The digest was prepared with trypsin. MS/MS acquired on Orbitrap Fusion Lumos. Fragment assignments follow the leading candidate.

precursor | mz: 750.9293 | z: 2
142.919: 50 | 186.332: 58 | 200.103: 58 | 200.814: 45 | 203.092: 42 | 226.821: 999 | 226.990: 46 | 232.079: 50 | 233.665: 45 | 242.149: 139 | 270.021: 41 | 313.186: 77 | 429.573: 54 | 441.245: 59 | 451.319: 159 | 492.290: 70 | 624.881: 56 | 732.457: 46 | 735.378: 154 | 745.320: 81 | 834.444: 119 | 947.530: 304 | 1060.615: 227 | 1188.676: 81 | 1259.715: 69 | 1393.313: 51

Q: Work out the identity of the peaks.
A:
| m/z | ion |
|---|---|
| 492.290 | y4 |
| 735.378 | y6 |
| 834.444 | y7 |
| 947.530 | y8 |
| 1060.615 | y9 |
| 1188.676 | y10 |
| 1259.715 | y11 |
| 242.149 | b3 |
| 313.186 | b4 |
| 441.245 | b5 |
| 200.103 | internal AQ |

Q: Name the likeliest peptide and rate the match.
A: AGIAQILVNEGFIR (high, 99%)